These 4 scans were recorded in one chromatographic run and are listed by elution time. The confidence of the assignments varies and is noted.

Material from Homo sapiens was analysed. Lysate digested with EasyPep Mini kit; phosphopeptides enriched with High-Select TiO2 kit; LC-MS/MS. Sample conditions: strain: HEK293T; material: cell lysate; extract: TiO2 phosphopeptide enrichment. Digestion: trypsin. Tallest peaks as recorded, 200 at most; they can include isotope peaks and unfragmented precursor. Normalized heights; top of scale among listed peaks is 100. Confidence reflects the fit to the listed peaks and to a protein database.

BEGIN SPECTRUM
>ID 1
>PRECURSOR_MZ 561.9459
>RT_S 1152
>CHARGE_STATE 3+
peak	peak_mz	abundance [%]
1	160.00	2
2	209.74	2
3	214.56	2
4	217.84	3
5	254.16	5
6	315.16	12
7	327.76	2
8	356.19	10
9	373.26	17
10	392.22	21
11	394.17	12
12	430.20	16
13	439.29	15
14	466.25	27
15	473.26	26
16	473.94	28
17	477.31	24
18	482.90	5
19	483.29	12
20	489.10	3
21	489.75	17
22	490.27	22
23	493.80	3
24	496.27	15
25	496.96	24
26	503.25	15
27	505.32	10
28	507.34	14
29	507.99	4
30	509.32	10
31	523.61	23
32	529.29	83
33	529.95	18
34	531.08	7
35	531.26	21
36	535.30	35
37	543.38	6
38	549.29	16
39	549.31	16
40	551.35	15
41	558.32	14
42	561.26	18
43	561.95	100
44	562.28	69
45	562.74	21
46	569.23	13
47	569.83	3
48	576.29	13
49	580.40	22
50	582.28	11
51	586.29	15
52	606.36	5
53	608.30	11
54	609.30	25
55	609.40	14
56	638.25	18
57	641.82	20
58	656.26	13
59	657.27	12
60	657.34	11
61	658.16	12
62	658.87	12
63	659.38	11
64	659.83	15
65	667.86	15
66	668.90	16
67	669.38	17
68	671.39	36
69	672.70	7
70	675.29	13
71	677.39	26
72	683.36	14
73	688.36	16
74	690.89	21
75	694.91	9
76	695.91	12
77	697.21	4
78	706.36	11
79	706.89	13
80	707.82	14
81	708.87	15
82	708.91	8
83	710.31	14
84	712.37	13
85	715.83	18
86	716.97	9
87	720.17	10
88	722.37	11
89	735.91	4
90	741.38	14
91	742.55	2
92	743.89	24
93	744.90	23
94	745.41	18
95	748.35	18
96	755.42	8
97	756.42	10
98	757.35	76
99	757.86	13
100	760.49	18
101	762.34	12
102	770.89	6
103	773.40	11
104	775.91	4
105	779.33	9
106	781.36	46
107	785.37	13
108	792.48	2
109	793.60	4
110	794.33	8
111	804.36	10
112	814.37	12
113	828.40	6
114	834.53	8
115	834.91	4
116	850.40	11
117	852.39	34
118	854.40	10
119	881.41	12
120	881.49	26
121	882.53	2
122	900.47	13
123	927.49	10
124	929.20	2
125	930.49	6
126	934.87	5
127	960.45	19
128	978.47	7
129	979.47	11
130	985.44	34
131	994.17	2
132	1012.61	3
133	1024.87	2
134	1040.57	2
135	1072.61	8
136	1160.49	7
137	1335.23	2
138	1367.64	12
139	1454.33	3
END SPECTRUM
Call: VAVVRT(+79.97)PPKSPS(+79.97)SAK
How sure: 0.40
Also possible: VAVVRT(+79.97)PPKS(+79.97)PSSAK, 0.30; VAVVRT(+79.97)PPKSPSS(+79.97)AK, 0.25
The peaks do not settle the modification site.
Protein's organism: Homo sapiens
Fragment assignments (first sequence): 569.23 y5, 656.26 y6, 881.41 y8, 978.47 y9, 707.82 y12^2+, 757.35 y13^2+, 706.36 b6, 900.47 b8, 638.25 y6-H2O, 392.22 y8-H3PO4^2+, 960.45 y9-H2O, 531.26 y10-H3PO4^2+, 609.30 y11-H3PO4^2+, 748.35 y13-H2O^2+, 743.89 y14-H3PO4^2+, 507.34 b5-H2O, 688.36 b6-H2O, 509.32 b10-H3PO4^2+, 549.29 b10-H2O^2+, 529.29 parent-H3PO4^3+, 757.86 y13^2+ isotope

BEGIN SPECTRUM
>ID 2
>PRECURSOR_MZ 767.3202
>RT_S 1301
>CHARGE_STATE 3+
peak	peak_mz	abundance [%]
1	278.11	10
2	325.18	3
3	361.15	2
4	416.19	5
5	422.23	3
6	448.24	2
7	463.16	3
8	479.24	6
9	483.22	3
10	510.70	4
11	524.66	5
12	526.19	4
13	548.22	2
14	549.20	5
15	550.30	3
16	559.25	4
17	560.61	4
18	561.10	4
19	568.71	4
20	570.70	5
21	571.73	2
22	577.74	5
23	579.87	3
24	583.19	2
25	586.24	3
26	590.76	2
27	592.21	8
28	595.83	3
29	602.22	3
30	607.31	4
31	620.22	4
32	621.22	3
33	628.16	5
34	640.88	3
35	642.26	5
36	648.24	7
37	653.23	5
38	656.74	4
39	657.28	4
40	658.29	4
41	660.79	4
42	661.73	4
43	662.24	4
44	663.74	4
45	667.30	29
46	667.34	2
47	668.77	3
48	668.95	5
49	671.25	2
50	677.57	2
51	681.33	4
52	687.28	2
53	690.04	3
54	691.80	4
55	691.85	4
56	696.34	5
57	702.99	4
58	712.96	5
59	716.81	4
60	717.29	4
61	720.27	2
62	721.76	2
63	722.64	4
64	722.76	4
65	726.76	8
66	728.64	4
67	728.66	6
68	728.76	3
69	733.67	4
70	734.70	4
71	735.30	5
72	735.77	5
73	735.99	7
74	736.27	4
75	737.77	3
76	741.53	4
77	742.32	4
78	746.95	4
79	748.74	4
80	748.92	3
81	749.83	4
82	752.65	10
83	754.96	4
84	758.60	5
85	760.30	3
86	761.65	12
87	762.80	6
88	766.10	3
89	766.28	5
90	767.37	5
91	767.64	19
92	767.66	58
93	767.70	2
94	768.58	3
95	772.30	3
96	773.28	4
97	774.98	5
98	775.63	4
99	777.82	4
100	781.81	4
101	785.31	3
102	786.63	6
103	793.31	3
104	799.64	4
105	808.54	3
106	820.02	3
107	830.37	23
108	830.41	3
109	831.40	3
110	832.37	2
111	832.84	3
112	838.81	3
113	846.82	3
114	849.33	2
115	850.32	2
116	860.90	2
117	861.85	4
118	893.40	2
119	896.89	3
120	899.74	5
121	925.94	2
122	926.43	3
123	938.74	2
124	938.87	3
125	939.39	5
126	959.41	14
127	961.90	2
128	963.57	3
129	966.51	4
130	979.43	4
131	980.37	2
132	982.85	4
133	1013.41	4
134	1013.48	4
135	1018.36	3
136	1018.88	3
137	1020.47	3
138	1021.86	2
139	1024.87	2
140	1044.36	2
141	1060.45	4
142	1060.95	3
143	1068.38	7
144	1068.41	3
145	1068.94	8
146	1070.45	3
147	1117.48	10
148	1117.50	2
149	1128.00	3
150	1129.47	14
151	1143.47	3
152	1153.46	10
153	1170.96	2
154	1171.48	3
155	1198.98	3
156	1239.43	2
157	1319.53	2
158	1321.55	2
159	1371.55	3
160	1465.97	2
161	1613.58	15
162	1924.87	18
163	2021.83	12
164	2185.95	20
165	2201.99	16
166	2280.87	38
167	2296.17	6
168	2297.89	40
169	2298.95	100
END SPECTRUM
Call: YNTEGRVS(+79.97)PSPSQES(+79.97)LSSSK
How sure: 0.35
Also possible: YNTEGRVS(+79.97)PSPSQESLS(+79.97)SSK, 0.15; YNTEGRVS(+79.97)PSPSQESLSS(+79.97)SK, 0.10; YNTEGRVS(+79.97)PSPS(+79.97)QESLSSSK, 0.10
The peaks do not settle the modification site.
Fragment assignments (first sequence): 1129.47 y10, 657.28 y12^2+, 1068.94 y19^2+, 712.96 y19^3+, 278.11 b2, 1171.48 b10, 586.24 b10^2+, 742.32 b13^2+, 691.80 y13-H3PO4^2+, 1924.87 y18-H3PO4, 361.15 b3-H2O, 1153.46 b10-H2O

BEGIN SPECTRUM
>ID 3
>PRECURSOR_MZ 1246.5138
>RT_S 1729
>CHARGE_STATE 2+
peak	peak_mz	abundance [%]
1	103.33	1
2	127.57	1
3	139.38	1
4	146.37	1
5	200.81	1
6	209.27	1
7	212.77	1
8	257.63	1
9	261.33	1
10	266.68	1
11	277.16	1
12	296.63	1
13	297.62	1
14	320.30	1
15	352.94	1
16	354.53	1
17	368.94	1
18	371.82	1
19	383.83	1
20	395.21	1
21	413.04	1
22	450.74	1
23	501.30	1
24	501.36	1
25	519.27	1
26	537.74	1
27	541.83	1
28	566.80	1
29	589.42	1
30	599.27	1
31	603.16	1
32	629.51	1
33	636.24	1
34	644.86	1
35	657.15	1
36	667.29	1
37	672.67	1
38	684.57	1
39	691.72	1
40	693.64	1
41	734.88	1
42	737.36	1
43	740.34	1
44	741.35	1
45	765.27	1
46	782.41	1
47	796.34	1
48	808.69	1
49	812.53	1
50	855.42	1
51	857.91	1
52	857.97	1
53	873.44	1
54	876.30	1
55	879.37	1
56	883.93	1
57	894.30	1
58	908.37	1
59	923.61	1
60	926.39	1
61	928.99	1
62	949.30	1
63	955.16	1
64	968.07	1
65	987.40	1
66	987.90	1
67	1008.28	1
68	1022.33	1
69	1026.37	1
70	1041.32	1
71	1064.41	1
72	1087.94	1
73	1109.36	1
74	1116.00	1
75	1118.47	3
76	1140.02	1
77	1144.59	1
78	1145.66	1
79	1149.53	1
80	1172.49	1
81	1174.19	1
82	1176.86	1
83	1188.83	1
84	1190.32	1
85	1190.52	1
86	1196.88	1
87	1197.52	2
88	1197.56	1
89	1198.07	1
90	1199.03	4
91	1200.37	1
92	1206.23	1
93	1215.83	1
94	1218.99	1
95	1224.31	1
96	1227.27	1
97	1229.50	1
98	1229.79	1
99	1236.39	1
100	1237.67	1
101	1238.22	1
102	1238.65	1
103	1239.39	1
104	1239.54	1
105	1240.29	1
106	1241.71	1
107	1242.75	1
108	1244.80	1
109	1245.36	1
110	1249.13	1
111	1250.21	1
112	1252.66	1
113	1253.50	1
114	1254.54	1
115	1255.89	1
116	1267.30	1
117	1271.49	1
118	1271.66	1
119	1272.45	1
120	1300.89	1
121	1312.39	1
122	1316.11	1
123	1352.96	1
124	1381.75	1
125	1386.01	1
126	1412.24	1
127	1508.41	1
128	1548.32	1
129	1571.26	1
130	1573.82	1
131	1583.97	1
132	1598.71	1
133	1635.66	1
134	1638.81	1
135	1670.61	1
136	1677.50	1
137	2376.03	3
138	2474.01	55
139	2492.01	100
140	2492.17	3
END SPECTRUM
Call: EEPLS(+79.97)EEEPC(+57.02)TSTAIAS(+79.97)PEKK
How sure: 0.30
Also possible: EEPLSEEEPC(+57.02)TS(+79.97)TAIAS(+79.97)PEKK, 0.05; EEPLS(+79.97)EEEPC(+57.02)TS(+79.97)TAIASPEKK, 0.05
The peaks do not settle the modification site.
Fragment assignments (first sequence): 501.30 y4, 1598.71 y14, 636.24 b5, 765.27 b6, 894.30 b7, 667.29 b6-H3PO4, 796.34 b7-H3PO4, 876.30 b7-H2O, 1197.52 parent-H3PO4^2+, 2492.01 parent

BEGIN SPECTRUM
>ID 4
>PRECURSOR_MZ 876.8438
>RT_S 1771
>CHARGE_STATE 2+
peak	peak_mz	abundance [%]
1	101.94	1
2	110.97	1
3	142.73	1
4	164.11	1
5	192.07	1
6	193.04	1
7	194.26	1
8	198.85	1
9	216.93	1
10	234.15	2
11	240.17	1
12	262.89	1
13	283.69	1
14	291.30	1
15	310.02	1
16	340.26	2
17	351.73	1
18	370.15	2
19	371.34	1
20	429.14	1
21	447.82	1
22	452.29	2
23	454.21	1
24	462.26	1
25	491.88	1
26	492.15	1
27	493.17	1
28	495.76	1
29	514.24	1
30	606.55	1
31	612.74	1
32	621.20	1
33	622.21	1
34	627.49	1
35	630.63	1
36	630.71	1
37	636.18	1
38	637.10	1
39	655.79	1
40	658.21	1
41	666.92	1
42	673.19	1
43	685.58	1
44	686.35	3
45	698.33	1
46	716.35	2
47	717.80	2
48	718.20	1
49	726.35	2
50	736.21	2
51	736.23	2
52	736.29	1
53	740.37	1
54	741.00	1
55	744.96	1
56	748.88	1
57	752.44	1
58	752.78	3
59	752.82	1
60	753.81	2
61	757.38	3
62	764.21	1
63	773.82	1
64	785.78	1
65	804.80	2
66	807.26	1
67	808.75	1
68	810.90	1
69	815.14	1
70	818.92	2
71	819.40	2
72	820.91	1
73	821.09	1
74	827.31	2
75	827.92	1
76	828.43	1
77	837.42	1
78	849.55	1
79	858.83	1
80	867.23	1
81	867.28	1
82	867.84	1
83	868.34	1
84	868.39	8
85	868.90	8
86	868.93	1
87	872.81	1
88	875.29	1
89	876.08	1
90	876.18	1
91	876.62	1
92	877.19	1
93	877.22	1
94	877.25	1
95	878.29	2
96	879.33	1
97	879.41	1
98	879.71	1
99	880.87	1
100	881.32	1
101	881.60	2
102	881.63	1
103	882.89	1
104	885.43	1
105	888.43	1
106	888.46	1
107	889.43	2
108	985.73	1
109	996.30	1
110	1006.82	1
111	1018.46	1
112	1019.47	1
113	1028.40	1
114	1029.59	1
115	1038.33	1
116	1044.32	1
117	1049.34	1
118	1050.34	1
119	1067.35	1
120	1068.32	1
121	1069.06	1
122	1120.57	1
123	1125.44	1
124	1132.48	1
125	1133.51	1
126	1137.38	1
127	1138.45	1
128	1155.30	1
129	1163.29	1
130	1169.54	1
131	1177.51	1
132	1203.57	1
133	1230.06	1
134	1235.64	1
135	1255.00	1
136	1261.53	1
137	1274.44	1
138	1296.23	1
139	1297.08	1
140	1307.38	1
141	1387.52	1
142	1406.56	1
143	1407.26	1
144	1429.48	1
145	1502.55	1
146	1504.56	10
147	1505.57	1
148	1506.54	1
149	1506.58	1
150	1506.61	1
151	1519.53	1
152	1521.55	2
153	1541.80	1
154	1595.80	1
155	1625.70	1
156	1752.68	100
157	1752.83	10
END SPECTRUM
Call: TFY(+79.97)EDEMASHLDSK
How sure: 0.90
PTMs: phosphorylation on Y3 | Monoisotopic mass: 1751.6750 Da | Precursor mass error: -1.1 ppm | Backbone bonds with an ion: 9 of 13 | Protein's organism: Homo sapiens | Order not fixed by the main ion series: T1-F2, S9-H10, L11-D12, S13-K14
Fragment assignments: 462.26 y4, 686.35 y6, 757.38 y7, 888.43 y8, 1132.48 y10, 1261.53 y11, 1504.56 y12, 752.78 y12^2+, 492.15 b3, 621.20 b4, 736.23 b5, 996.30 b7, 1067.35 b8, 1519.53 b12, 1049.34 b8-H2O, 867.84 parent-H2O^2+, 1752.68 parent, 868.34 parent-H2O^2+ isotope, 1505.57 y12 isotope